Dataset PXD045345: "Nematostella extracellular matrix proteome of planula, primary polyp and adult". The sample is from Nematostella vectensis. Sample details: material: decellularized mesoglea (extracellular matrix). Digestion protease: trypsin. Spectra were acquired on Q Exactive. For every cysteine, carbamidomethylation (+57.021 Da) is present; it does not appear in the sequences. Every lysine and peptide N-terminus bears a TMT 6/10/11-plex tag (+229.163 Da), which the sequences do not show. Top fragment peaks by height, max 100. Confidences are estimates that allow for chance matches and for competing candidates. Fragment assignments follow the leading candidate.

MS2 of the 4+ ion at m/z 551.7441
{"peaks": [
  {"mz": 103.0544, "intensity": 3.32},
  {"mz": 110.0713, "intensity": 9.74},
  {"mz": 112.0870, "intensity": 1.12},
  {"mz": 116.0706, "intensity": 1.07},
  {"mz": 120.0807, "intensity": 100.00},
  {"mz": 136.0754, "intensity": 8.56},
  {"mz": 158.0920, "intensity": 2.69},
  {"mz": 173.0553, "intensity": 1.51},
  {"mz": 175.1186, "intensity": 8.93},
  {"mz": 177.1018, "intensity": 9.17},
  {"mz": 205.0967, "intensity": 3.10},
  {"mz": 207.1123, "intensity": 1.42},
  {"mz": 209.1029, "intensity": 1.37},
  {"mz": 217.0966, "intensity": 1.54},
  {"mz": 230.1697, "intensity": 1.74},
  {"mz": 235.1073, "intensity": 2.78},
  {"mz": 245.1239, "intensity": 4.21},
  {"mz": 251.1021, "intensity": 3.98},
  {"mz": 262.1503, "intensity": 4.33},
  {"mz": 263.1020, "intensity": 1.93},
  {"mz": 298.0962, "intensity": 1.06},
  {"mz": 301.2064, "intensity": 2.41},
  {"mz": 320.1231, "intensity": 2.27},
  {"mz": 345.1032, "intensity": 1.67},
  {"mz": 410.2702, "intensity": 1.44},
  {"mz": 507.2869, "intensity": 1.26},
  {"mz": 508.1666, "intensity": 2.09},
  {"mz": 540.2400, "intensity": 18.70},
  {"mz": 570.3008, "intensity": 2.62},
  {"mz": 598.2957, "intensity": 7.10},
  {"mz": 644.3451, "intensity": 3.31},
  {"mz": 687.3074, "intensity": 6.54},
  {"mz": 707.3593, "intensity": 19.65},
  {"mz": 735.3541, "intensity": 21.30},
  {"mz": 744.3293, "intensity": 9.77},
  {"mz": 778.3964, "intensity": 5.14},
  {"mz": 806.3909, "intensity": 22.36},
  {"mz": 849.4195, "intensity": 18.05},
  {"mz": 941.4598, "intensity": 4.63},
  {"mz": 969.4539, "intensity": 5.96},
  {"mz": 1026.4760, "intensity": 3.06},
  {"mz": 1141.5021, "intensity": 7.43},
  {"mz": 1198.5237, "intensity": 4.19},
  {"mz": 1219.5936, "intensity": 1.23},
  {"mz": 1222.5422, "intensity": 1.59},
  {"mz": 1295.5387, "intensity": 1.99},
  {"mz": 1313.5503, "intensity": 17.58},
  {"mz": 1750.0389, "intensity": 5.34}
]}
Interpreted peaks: 175.12 -> y1; 262.15 -> y2; 540.24 -> y4; 687.31 -> y5; 744.33 -> y6; 301.21 -> b1; 598.30 -> b3; 735.35 -> b4; 806.39 -> b5; 969.45 -> b6; 1026.48 -> b7; 1141.50 -> b8; 1198.52 -> b9; 1313.55 -> b10; 158.09 -> y1-NH3; 245.12 -> y2-NH3; 1295.54 -> b10-H2O; 410.27 -> a2; 570.30 -> a3; 707.36 -> a4; 778.40 -> a5; 941.46 -> a6; 173.06 -> internal GD; 177.10 -> internal FG-CO; 205.10 -> internal FG; 207.11 -> internal AY-CO; 209.10 -> internal HA; 235.11 -> internal AY; 251.10 -> internal YS; 263.10 -> internal DF; 298.10 -> internal HC; 320.12 -> internal GDF; 345.10 -> internal GDGD; 110.07 -> immonium H; 112.09 -> immonium R-NH3; 120.08 -> immonium F; 136.08 -> immonium Y; 230.17 -> intact tag
First choice: AHCHAYGDGDFGFDYSR, 99%
Elemental formula: C94[13C]4H131N26[15N]O30S | Theoretical neutral mass: 2202.9380 Da | Error: +4.2 ppm | Protein: DED domain-containing protein (NEMVEDRAFT_v1g238813, A7RJV4) | Taxon: Nematostella vectensis | Neutral mass: 2202.947 Da | Order taken from the database: H2-C3, D14-Y15